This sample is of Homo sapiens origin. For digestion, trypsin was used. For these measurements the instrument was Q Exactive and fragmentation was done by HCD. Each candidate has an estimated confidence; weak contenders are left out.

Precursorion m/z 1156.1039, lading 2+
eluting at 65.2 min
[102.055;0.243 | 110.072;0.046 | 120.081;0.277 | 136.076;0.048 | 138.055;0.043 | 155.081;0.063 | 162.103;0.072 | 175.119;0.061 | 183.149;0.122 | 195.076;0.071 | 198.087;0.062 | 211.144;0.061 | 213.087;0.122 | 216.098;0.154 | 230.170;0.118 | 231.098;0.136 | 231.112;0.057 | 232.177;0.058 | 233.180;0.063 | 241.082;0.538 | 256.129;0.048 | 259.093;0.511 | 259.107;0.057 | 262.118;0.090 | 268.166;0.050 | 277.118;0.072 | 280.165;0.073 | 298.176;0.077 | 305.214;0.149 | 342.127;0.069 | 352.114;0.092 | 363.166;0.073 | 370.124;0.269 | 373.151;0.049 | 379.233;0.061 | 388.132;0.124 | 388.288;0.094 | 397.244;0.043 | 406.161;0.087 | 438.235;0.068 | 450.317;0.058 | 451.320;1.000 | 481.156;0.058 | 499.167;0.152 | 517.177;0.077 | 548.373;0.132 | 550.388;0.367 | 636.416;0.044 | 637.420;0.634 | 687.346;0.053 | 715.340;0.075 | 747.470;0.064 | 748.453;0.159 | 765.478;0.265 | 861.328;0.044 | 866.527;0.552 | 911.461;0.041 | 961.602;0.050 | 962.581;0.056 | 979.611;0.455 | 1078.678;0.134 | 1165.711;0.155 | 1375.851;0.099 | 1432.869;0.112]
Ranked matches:
1) EEEEFNTGPLSVLTQSVK[TMTpro]: confident, 99%
Mods: a TMTpro tag on K18; Chemical formula: C95[13C]7H164N22[15N]2O36; Monoisotopic mass: 2310.1916 Da; Error: +0.7 ppm; Share of listed intensity explained: 82%; Backbone bonds with an ion: 13 of 17; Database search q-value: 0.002; From protein: Small nuclear ribonucleoprotein Sm D2 (SNRPD2, P62316); Residues: 20-37; Observed mass: 2310.193 Da; Residues whose order the peaks leave open: F5-T7, P9-L10
Fragment matches:
102.055,a1
120.081,immonium F
155.081,internal GP
183.149,internal PL-28
198.087,internal NT-18
211.144,internal PL
216.098,internal NT
231.098,a2
241.082,b2-18
256.129,internal TGP
259.093,b2
259.107,internal EF-18
262.118,internal FN
268.166,internal GPL
277.118,internal EF
280.165,internal PLS-18
298.176,internal PLS
305.214,cleaved tag
363.166,internal FNT
370.124,b3-18
388.132,b3
397.244,internal PLSV
406.161,internal EEF
451.320,y1
499.167,b4-18
517.177,b4
550.388,y2
637.420,y3
747.470,y4-18
748.453,y4-17
765.478,y4
861.328,b7-18
866.527,y5
961.602,y6-18
962.581,y6-17
979.611,y6
1078.678,y7
1165.711,y8
1375.851,y10
1432.869,y11